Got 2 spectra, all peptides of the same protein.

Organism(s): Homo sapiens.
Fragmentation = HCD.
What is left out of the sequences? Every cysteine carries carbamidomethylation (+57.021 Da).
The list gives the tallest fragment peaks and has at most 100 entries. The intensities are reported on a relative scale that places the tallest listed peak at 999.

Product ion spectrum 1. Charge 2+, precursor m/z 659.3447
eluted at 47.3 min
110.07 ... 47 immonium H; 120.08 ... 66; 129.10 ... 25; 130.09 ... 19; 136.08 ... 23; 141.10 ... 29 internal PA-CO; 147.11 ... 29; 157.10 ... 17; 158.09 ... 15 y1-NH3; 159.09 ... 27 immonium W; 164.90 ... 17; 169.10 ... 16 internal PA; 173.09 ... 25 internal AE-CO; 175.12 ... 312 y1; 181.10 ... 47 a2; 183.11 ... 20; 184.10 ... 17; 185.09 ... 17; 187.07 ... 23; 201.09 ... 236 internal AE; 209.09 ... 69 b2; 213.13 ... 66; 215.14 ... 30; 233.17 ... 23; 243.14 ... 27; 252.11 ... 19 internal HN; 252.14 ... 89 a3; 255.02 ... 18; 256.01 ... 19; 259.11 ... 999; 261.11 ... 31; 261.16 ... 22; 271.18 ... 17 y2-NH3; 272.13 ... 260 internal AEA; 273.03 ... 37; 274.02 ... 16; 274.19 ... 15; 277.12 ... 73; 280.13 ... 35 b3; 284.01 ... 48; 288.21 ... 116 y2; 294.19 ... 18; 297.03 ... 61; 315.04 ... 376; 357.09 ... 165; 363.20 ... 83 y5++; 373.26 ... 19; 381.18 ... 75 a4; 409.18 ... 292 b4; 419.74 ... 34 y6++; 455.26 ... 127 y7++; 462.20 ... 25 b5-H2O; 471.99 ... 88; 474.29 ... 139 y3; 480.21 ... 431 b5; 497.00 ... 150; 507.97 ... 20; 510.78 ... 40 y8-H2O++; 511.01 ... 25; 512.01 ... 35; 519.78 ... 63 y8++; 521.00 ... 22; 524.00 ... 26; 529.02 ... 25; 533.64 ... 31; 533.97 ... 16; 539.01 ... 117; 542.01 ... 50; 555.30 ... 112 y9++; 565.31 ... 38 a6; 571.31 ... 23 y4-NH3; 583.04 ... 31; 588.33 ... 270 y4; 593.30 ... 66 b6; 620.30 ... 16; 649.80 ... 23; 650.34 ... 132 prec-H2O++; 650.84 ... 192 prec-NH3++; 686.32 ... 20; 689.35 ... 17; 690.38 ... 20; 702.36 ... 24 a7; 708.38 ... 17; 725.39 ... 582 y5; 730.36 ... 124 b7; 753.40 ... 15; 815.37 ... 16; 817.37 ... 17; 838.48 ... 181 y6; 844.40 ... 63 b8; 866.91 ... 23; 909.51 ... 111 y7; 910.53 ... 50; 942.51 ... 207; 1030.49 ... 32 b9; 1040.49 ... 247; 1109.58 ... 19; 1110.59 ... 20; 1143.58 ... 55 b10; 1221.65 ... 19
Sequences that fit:
1. (-17.03)-QPAEAIHNWIR - 99%

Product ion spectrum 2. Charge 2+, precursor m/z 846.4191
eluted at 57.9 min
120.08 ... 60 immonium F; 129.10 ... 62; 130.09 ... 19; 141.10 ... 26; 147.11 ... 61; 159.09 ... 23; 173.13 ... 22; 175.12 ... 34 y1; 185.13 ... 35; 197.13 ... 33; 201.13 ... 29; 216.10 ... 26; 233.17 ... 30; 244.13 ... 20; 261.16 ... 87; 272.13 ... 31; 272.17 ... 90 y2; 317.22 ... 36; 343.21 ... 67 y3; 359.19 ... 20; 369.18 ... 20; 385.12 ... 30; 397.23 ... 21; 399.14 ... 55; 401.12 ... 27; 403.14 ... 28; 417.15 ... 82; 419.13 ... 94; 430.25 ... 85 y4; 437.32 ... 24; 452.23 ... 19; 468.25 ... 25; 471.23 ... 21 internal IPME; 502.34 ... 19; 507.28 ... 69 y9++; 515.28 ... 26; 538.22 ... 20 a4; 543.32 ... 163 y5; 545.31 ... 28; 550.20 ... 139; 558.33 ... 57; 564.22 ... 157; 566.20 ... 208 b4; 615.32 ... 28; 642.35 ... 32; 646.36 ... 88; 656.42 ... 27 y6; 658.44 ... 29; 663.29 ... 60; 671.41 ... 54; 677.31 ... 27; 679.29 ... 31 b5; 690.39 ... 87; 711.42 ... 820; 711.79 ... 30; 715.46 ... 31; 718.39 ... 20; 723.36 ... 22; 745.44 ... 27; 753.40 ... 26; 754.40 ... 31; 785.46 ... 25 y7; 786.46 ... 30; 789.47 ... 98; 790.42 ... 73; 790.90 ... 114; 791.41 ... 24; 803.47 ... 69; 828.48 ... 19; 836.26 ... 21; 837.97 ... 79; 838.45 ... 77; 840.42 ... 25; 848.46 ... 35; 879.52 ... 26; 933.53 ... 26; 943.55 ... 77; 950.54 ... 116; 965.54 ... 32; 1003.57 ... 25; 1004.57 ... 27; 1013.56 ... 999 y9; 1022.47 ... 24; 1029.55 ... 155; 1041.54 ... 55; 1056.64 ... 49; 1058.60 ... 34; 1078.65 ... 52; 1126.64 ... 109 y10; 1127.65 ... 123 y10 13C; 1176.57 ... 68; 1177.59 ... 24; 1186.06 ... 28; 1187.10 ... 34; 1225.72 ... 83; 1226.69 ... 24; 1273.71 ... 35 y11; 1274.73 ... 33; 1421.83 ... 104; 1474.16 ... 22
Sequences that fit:
1. (+43.01)-CSQFIPMEIISAPR - 90%

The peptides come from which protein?
Cytosolic 10-formyltetrahydrofolate dehydrogenase (ALDH1L1, O75891).

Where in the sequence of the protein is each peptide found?
CSQFIPMEIISAPR (86-99), QPAEAIHNWIR (215-225).

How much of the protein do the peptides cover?
Coverage: 25 of 902 residues, 3%.